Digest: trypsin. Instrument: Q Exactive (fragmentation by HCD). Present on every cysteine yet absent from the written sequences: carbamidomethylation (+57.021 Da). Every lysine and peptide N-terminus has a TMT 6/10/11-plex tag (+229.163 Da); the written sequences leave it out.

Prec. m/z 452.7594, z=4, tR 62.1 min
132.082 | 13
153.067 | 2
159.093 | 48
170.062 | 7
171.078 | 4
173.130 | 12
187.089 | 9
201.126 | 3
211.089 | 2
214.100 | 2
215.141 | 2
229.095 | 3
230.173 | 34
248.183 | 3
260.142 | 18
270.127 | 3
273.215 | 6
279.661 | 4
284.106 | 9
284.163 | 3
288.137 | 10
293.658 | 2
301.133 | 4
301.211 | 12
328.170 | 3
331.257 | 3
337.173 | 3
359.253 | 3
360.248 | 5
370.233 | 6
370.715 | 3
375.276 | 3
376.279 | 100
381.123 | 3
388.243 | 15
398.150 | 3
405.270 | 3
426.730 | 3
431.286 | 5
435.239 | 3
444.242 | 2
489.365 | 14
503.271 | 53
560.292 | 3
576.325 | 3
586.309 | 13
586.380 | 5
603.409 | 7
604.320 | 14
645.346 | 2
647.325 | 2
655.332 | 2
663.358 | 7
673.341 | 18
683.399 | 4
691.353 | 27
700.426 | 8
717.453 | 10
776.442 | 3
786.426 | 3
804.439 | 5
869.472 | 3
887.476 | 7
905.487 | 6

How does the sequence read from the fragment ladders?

Precursor at m/z 452.7594 and 4+, hence neutral mass 1807.008 Da.

Take water plus a proton (19.018) as the start and read the y series from the C-terminus:
y1 376.279: +357.261 = K(+229.16)
y2 489.365: +113.086 = L/I
y3 603.409: +114.044 = N
y4 717.453: +114.044 = N
Difference between MH+ and the last y ion: 1090.56 = residues left unassigned

Stepping through the b ions from the N-terminus, beginning from a proton (1.007):
b1 301.211: +300.204 = A with the terminal +229.16
b2 388.243: +87.032 = S
b3 503.271: +115.028 = D
b4 604.320: +101.049 = T
b5 691.353: +87.033 = S
b6 804.439: +113.086 = L/I
b7 905.487: +101.048 = T

Joining the ladders at b 905.487 and y 717.453: 186.08 = W

ASDTSITWNNLK is the matched peptide, and its calculated mass is 1806.988 Da. The steps do not tell L from I, so the letters chosen there are not shown by the ladders.

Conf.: high, 99%
Annotated peaks:
159.09 imm. W
173.13 int. SI-CO
201.13 int. SI
215.14 int. IT
229.10 int. NN
230.17 cleaved tag
260.14 int. TW-CO
270.13 int. TW-H2O
273.22 a1
288.14 int. TW
301.13 int. WN
301.21 b1
359.25 y1-NH3
360.25 a2
370.23 b2-H2O
376.28 y1
388.24 b2
489.37 y2
503.27 b3
576.33 a4
586.31 b4-H2O
586.38 y3-NH3
603.41 y3
604.32 b4
663.36 a5
673.34 b5-H2O
691.35 b5
700.43 y4-NH3
717.45 y4
776.44 a6
786.43 b6-H2O
804.44 b6
887.48 b7-H2O
905.49 b7